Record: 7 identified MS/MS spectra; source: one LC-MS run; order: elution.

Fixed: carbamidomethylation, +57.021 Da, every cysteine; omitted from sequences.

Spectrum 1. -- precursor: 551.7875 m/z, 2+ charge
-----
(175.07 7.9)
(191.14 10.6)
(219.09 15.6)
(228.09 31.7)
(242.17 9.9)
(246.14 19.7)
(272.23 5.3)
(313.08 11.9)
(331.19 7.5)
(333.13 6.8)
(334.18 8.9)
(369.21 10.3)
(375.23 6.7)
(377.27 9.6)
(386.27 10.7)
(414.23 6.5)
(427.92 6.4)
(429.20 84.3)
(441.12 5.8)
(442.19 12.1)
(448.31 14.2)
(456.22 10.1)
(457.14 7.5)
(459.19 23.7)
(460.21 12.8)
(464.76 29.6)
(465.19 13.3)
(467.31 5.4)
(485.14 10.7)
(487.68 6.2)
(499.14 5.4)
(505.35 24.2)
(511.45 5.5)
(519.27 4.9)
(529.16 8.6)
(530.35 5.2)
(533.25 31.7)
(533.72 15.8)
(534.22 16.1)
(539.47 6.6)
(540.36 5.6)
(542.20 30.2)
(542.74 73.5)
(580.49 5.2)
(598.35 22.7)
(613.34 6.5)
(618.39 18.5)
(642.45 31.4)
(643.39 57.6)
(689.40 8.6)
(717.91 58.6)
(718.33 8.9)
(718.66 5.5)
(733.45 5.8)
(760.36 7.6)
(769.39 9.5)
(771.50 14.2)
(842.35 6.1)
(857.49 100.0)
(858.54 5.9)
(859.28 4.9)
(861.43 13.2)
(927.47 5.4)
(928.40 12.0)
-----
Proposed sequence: SSAPAALGATEK
Chance of being right: 99%
Runners-up: none
Chemical formula: C46H79N13O18
Monoisotopic mass: 1101.5666 Da
Bonds covered: 8 of 11
Protein match: WW domain-containing protein (AB1Y20_016021, A0AB34K2Q3)
Protein's organism: Prymnesium parvum
Precursor neutral mass: 1101.560 Da
Order not fixed by the main ion series: T10-K12
Labelled peaks: 377.27 y3; 448.31 y4; 505.35 y5; 618.39 y6; 689.40 y7; 760.36 y8; 857.49 y9; 429.20 y9++; 464.76 y10++; 175.07 b2; 246.14 b3; 414.23 b5; 485.14 b6; 598.35 b7; 228.09 b3-H2O; 467.31 b6-H2O; 386.27 a5; 928.40 y10 or a11; 542.74 precursor-H2O++; 858.54 y9 13C

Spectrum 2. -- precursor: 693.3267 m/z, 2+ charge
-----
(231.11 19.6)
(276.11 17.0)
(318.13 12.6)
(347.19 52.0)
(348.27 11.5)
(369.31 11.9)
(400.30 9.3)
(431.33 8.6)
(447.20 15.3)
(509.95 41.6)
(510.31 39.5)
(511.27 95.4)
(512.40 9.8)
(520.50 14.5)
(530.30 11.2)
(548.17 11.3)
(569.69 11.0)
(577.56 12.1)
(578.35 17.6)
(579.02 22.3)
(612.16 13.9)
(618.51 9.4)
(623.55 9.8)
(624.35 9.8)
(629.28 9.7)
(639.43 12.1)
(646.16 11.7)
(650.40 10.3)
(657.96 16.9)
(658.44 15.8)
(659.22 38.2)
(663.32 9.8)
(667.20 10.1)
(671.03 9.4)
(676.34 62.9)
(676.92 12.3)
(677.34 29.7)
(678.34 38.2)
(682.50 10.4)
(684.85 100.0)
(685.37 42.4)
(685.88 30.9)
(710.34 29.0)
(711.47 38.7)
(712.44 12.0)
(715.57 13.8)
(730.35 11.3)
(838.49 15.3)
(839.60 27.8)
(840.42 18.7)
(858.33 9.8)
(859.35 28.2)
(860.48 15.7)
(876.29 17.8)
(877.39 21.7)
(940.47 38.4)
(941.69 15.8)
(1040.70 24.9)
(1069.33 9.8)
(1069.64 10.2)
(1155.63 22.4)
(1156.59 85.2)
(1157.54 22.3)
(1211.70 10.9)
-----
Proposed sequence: TESETQSIYATR
Chance of being right: 99%
Runners-up: none
Chemical formula: C57H92N16O24
Monoisotopic mass: 1384.6470 Da
Bonds covered: 10 of 11
Protein match: inositol-polyphosphate 5-phosphatase (AB1Y20_016096, A0AB34JZS0)
Protein's organism: Prymnesium parvum
Precursor neutral mass: 1384.639 Da
Order not fixed by the main ion series: T1-E2
Labelled peaks: 276.11 y2; 347.19 y3; 510.31 y4; 623.55 y5; 710.34 y6; 838.49 y7; 1155.63 y10; 578.35 y10++; 231.11 b2; 318.13 b3; 447.20 b4; 548.17 b5; 676.34 b6; 876.29 b8; 1211.70 b11; 530.30 b5-H2O; 659.22 b6-NH3; 858.33 b8-H2O; 859.35 b8-NH3; 860.48 b8-NH3 13C

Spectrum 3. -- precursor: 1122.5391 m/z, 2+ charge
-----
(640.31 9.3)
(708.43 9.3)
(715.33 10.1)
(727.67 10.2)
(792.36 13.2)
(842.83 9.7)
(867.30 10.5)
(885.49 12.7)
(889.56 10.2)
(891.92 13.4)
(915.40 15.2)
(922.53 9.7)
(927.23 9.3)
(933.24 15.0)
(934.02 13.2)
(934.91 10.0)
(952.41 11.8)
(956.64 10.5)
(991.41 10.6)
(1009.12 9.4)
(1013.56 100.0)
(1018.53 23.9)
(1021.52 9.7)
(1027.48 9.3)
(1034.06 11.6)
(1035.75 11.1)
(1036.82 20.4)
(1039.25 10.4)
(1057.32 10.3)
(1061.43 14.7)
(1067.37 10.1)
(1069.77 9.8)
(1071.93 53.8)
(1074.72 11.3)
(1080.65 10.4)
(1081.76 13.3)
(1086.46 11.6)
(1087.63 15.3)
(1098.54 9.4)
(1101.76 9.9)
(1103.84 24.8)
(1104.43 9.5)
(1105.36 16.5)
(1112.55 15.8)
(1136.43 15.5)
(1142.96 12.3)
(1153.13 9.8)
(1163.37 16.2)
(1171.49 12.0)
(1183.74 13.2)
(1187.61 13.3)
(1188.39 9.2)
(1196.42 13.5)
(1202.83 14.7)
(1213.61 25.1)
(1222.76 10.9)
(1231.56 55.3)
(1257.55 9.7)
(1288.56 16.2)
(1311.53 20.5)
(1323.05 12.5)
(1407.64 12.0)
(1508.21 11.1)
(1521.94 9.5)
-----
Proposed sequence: SCVDCPTLQAVGPQATNQAVK
Chance of being right: 90%
Runners-up: none
Chemical formula: C92H154N28O33S2
Monoisotopic mass: 2243.0675 Da
Bonds covered: 6 of 20
Protein match: DNA/RNA-binding protein Alba-like domain-containing protein (AB1Y20_002190, A0AB34J9Y3)
Protein's organism: Prymnesium parvum
Precursor neutral mass: 2243.064 Da
Order not fixed by the main ion series: S1-D4, C5-L8, P13-K21
Labelled peaks: 956.64 y9; 1013.56 y10; 1112.55 y11; 1183.74 y12; 891.92 y17++; 933.24 b8; 1061.43 b9; 1231.56 b11; 1288.56 b12; 915.40 b8-H2O; 1213.61 b11-H2O; 792.36 a7

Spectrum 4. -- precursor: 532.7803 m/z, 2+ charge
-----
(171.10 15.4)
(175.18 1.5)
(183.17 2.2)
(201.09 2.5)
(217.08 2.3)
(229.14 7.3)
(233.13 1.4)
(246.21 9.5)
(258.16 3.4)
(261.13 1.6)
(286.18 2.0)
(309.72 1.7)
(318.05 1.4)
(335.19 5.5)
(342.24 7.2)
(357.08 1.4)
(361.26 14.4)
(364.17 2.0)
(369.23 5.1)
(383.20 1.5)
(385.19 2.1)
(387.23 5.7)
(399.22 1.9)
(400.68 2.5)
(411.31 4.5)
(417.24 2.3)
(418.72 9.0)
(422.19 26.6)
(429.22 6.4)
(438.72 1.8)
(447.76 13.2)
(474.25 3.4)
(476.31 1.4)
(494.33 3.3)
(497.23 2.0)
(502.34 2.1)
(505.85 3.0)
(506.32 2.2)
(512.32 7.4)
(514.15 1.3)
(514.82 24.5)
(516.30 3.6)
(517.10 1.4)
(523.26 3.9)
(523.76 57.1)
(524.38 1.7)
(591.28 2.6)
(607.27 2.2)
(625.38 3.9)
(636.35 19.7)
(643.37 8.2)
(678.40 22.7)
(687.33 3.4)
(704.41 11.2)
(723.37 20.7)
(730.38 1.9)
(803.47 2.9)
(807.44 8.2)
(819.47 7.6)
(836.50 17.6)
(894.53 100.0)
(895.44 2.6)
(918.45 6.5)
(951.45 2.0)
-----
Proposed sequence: AVSEFGIDVK
Chance of being right: 99%
Runners-up: none
Chemical formula: C48H77N11O16
Monoisotopic mass: 1063.5550 Da
Bonds covered: 7 of 9
Protein match: Glucose-6-phosphate isomerase (AB1Y20_002933, A0AB34JAH5)
Protein's organism: Prymnesium parvum
Precursor neutral mass: 1063.546 Da
Order not fixed by the main ion series: A1-V2, F5-G6
Labelled peaks: 246.21 y2; 361.26 y3; 474.25 y4; 678.40 y6; 807.44 y7; 894.53 y8; 447.76 y8++; 171.10 b2; 258.16 b3; 387.23 b4; 591.28 b6; 704.41 b7; 819.47 b8; 918.45 b9; 229.14 y2-NH3; 369.23 b4-H2O; 516.30 b5-H2O; 506.32 a5; 523.76 precursor-H2O++; 517.10 b5-H2O 13C; 895.44 y8 13C

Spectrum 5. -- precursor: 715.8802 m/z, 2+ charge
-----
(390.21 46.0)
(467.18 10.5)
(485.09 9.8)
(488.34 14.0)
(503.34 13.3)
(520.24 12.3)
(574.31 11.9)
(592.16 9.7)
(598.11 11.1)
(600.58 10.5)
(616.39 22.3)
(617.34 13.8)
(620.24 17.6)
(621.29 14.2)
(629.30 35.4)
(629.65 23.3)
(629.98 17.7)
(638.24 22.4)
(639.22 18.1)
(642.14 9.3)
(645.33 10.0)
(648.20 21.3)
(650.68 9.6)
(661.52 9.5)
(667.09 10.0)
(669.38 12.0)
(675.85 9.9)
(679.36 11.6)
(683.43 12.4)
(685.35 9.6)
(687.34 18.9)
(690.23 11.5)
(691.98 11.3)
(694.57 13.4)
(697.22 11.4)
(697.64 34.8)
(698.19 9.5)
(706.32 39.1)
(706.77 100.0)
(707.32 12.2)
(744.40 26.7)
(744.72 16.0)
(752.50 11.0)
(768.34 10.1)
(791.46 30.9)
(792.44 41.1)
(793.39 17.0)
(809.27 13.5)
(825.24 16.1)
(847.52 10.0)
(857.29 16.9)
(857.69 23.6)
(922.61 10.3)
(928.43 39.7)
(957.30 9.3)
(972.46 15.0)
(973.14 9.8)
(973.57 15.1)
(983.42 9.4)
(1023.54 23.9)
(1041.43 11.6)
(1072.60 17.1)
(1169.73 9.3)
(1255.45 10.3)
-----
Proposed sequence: ATGEGSAIQLLQSR
Chance of being right: 99%
Runners-up: none
Chemical formula: C59H103N19O22
Monoisotopic mass: 1429.7525 Da
Bonds covered: 7 of 13
Protein match: PROP1-like PPR domain-containing protein (AB1Y20_013008, A0AB34IJF9)
Protein's organism: Prymnesium parvum
Precursor neutral mass: 1429.746 Da
Order not fixed by the main ion series: A1-T2, G3-E4, G5-A7, S13-R14
Labelled peaks: 390.21 y3; 616.39 y5; 744.40 y6; 1072.60 y10; 629.98 y12++; 574.31 b7; 687.34 b8; 1169.73 b12; 669.38 b8-H2O; 1023.54 b11-H2O; 503.34 y4 or b6; 928.43 b10 or y8; 706.77 precursor-H2O++

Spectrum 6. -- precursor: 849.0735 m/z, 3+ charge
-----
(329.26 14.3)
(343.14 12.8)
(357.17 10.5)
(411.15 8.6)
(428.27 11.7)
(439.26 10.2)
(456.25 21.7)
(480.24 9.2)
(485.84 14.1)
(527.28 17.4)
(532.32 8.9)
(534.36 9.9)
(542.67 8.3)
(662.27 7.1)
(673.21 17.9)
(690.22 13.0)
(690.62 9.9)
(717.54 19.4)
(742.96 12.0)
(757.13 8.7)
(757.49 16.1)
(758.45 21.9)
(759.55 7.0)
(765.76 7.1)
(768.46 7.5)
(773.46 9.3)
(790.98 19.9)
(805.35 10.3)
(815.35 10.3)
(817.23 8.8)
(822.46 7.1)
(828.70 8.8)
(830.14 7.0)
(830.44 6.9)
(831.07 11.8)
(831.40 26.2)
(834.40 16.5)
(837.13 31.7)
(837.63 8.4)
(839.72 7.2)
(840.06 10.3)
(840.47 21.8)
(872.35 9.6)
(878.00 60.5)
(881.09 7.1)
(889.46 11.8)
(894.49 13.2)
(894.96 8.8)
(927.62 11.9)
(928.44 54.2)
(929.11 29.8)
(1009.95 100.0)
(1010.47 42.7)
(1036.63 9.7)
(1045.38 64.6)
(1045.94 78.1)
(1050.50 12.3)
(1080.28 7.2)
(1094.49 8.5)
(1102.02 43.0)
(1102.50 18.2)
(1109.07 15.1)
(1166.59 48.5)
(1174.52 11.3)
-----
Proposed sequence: VNELAYTSSFGEYNPGGGKDQIAK
Chance of being right: 90%
Runners-up: none
Chemical formula: C112H169N29O39
Monoisotopic mass: 2544.2132 Da
Bonds covered: 11 of 23
Protein match: Uncharacterized protein (AB1Y20_023498, A0AB34JDH5)
Protein's organism: Prymnesium parvum
Precursor neutral mass: 2544.199 Da
Order not fixed by the main ion series: V1-N2, S9-F10, G11-Y13, G16-K24
Labelled peaks: 485.84 y10++; 542.67 y11++; 717.54 y14++; 834.40 y16++; 878.00 y17++; 928.44 y18++; 1009.95 y19++; 1045.94 y20++; 1102.02 y21++; 1166.59 y22++; 343.14 b3; 456.25 b4; 527.28 b5; 690.22 b6; 837.13 b15++; 673.21 b6-NH3; 662.27 a6; 790.98 y15++ or b7

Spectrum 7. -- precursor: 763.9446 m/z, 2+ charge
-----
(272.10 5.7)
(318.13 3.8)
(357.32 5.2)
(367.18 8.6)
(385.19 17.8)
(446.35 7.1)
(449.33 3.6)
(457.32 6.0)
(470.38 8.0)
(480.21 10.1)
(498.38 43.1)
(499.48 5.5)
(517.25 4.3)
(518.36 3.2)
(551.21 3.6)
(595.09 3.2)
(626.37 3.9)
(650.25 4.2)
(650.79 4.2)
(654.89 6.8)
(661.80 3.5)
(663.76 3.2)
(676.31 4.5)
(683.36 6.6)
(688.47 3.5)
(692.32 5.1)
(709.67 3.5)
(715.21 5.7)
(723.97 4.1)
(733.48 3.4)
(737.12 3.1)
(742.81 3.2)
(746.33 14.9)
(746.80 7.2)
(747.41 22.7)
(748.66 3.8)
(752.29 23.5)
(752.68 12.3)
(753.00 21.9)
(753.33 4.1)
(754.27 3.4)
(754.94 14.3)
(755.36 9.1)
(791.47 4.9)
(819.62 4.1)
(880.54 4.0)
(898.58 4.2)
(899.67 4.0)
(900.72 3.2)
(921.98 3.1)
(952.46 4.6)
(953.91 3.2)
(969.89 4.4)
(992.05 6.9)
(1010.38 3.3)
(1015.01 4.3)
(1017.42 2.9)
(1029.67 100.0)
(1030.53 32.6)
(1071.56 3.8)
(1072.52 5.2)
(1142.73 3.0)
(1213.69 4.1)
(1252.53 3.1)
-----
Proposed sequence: SAILLPGGASTLSIAR
Chance of being right: 90%
Runners-up: none
Chemical formula: C67H119N19O21
Monoisotopic mass: 1525.8828 Da
Bonds covered: 5 of 15
Protein match: PKZILLA-2 giant polyketide synthase (PKZILLA-2, A0AB34JL72)
Protein's organism: Prymnesium parvum
Precursor neutral mass: 1525.875 Da
Order not fixed by the main ion series: S1-I3, P6-A9, S10-L12, S13-R16
Labelled peaks: 446.35 y4; 747.41 y7; 1029.67 y11; 1142.73 y12; 272.10 b3; 385.19 b4; 498.38 b5; 367.18 b4-H2O; 480.21 b5-H2O; 357.32 a4; 470.38 a5; 754.94 precursor-H2O++; 499.48 b5 13C; 1030.53 y11 13C

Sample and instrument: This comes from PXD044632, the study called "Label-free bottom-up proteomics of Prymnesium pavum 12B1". Source organism: Prymnesium parvum. Bottom-up label-free proteomics of the haptophyte alga Prymnesium parvum strain 12B1, aimed at finding tryptic peptides that confirm expression of the putative giant PKZILLA polyketide synthase proteins. One cell pellet was digested and injected three times as technical replicates. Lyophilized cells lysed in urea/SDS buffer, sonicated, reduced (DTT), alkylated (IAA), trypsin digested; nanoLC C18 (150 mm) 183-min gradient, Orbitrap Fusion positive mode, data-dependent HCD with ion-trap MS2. Sample conditions: strain: 12B1; material: lyophilized cell pellet; extract: tryptic peptides (urea/SDS lysate). Digestion was done with trypsin. Instrument: Orbitrap Fusion, CID. Low-resolution MS/MS; allow 0.5 m/z on fragment masses.